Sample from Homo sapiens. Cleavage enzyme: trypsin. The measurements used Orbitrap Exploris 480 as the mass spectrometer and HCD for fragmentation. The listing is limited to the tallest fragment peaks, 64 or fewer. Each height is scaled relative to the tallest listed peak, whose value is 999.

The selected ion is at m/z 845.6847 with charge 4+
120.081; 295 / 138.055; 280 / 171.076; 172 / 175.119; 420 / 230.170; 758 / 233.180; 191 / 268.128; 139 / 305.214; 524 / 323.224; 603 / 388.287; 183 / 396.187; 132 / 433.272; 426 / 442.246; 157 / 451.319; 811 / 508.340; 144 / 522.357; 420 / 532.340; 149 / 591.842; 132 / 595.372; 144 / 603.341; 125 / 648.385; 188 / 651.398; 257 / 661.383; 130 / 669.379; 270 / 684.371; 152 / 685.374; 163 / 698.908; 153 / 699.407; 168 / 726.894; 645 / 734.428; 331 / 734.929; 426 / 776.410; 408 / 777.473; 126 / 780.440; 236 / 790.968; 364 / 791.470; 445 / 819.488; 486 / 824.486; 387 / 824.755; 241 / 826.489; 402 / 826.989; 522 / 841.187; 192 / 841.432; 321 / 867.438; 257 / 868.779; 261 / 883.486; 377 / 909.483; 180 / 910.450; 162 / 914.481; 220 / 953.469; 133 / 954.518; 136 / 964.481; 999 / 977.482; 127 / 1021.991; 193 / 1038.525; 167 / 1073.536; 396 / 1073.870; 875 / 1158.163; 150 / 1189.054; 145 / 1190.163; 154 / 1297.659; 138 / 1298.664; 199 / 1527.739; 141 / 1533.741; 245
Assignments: 451.319 = y1, 522.357 = y2, 651.398 = y3, 780.440 = y4, 909.483 = y5, 1038.525 = y6, 964.481 = y13^2+, 1021.991 = y14^2+, 868.779 = y16^3+, 433.272 = b1, 532.340 = b2, 661.383 = b3, 776.410 = b4, 669.379 = b6^2+, 726.894 = b7^2+, 867.438 = b16^3+, 910.450 = b17^3+, 953.469 = b18^3+, 841.187 = p-18^4+, 841.432 = p-17^4+, 120.081 = immonium F, 305.214 = intact tag
Proposed peptide: [TMTpro]-QVEDEK[TMTpro]N[Deamidated]SFREQLEEEEEAK[TMTpro] - 0.98
Modifications: a TMTpro tag on the N-terminus, a TMTpro tag on K6, deamidation on N7 and a TMTpro tag on K20 | Formula: C126[13C]21H234N30[15N]6O53 | Monoisotopic mass: 3378.7249 Da | Intensity explained: 39% | Cleavages seen: 12 of 19 | Protein: Myosin-9 (MYH9, P35579) | Observed mass: 3378.710 Da | Stretches of unproven order: E5-K6, S8-E14